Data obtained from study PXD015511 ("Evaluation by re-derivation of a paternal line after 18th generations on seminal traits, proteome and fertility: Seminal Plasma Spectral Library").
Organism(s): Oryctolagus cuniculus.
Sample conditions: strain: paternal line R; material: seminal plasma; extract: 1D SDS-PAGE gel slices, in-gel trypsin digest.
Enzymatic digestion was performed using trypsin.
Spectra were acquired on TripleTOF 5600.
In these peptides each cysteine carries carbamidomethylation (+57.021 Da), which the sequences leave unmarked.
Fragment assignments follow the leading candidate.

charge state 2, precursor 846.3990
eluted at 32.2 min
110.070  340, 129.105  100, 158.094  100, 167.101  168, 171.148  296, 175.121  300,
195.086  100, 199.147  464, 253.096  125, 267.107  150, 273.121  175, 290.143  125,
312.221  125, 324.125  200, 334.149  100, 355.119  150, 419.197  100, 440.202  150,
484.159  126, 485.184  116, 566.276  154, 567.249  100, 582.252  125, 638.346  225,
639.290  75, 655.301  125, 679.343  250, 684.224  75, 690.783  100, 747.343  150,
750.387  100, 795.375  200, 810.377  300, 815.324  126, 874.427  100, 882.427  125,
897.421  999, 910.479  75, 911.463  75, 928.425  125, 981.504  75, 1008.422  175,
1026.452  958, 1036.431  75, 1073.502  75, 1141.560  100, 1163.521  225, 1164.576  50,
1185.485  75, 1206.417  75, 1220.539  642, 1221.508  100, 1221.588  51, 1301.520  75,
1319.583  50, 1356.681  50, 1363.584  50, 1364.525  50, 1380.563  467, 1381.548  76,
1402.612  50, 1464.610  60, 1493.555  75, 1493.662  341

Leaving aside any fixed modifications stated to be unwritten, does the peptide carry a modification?
No reportable modification.

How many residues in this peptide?
A total of 14 residues.

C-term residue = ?
Arginine, symbol R.

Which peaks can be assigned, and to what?
110.070 = H immonium; 158.094 = y1-NH3+; 171.148 = a2+; 175.121 = y1+; 199.147 = b2+; 267.107 = HE internal; 273.121 = y2-NH3+; 290.143 = y2+; 355.119 = CGH internal; 440.202 = y7-H2O++; 484.159 = CGHE internal; 485.184 = HESM internal; 582.252 = y9++; 679.343 = y5+; 690.783 = y11++; 747.343 = y12++; 795.375 = b7+; 810.377 = y6+; 882.427 = b8+; 897.421 = y7+; 1026.452 = y8+; 1163.521 = y9+; 1220.539 = y10+; 1380.563 = y11+; 1493.662 = y12+

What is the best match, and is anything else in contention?
VVLCGHESMLFEDR
Probability: 0.99

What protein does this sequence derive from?
Peptidase M60 domain-containing protein (A0A5F9CFD8), residues 268 to 281; it is shared, with other genes numbering 2.

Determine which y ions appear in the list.
y1, y2, y5, y6, y7, y8, y9, y10, y11 and y12.